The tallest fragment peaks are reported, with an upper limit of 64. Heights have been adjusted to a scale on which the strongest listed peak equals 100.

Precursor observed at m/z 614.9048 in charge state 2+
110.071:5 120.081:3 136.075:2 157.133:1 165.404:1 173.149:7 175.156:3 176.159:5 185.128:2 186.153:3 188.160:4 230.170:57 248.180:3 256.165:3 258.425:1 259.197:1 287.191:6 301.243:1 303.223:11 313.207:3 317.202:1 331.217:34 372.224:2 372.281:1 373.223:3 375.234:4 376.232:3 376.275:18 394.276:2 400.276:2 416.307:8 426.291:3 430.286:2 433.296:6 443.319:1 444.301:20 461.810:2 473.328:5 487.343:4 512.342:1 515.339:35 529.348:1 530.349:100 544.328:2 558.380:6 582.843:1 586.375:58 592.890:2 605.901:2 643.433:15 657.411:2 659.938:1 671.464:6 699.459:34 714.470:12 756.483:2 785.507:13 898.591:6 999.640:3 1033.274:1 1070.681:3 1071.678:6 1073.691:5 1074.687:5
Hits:
  (+229.16)-TIAALPGK(+229.16) - 0.99
Chemical formula: C51[13C]8H103N11[15N]2O14 | Share of listed intensity explained: 80% | Cleavages seen: 7 of 7 | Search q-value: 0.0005 | Taxon: Mus musculus | Stretches of unproven order: none
Annotation: 376.275 y1+, 433.296 y2+, 530.349 y3+, 643.433 y4+, 714.470 y5+, 785.507 y6+, 898.591 y7+, 331.217 b1+, 444.301 b2+, 515.339 b3+, 586.375 b4+, 699.459 b5+, 512.342 y3-H2O+, 426.291 b2-H2O+, 303.223 a1+, 416.307 a2+, 487.343 a3+, 558.380 a4+, 671.464 a5+, 605.901 prec-H2O++, 157.133 int(IA-CO), 185.128 int(IA), 256.165 int(IAA), 230.170 tag ion

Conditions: Source species: Mus musculus. Experimental condition: material: primary lung fibroblasts; tmt channels: control, hypoosmotic, hyperosmotic, low temperature, high temperature (duplicates) mixed in one run. Digestion: trypsin. Which instrument and fragmentation? Q Exactive and HCD.